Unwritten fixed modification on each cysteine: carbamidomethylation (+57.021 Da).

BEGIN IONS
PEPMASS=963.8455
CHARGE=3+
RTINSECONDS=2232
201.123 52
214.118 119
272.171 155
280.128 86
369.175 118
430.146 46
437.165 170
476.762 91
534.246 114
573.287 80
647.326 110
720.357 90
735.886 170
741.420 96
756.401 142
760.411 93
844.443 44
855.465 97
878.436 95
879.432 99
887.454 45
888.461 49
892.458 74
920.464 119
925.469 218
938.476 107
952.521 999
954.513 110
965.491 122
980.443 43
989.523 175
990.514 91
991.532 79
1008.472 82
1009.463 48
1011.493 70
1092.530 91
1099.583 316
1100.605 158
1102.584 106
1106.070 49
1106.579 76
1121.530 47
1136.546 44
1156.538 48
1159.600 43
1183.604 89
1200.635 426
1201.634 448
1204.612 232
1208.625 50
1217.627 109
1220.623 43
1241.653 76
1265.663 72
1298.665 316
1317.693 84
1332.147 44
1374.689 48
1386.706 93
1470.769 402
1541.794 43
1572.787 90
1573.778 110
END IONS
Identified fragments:
272.17  y2
476.76  y8^2
573.29  b5
720.36  b6
756.40  y6
855.47  y7
887.45  b17-17^2
920.46  b8
952.52  y8
1099.58  y9
1183.60  y10-17
1200.64  y10
1201.63  y10 iso1
1204.61  b11
1317.69  b12
1572.79  y14
1573.78  b15-17
Best candidate: KDSEIFTVNGILGESVTFPVNIQEPR - 90%
Formula: C129H205N33O42 | Theoretical neutral mass: 2888.4920 Da | Mass error: +7.8 ppm | Explained intensity: 44% | Organism: Homo sapiens

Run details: Derived from Homo sapiens. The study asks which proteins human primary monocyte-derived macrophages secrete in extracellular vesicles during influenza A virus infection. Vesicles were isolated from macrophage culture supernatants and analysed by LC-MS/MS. The sample: material: extracellular vesicles from monocyte-derived macrophages. Fragmentation: HCD.